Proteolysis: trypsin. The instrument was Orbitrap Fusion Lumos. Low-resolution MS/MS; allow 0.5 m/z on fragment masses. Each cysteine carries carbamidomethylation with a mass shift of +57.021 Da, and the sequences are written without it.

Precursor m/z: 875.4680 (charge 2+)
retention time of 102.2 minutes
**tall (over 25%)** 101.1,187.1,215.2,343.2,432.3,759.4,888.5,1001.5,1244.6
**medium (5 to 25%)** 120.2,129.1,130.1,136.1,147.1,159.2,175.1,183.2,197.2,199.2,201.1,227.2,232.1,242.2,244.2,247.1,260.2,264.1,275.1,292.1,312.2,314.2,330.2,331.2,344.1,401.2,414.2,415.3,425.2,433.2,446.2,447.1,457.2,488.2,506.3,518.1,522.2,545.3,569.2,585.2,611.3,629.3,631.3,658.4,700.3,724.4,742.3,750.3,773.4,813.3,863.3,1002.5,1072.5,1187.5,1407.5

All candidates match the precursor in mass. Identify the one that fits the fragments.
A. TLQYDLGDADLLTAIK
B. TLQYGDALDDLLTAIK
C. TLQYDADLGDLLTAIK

Answer: B

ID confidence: confident, 99%
Assignments: 129.1 (y1-H2O), 136.1 (Y immonium), 147.1 (y1), 187.1 (a2), 197.2 (b2-H2O), 215.2 (b2), 242.2 (y2-H2O), 260.2 (y2), 314.2 (y3-NH3), 331.2 (y3), 343.2 (b3), 414.2 (y4-H2O), 415.3 (y4-NH3), 432.3 (y4), 433.2 (y4 isotope), 488.2 (b4-H2O), 506.3 (b4), 545.3 (y5), 658.4 (y6), 759.4 (y14-H2O++), 773.4 (y7), 888.5 (y8), 1001.5 (y9), 1002.5 (y9 isotope), 1072.5 (y10), 1187.5 (b11-H2O or y11), 1244.6 (y12)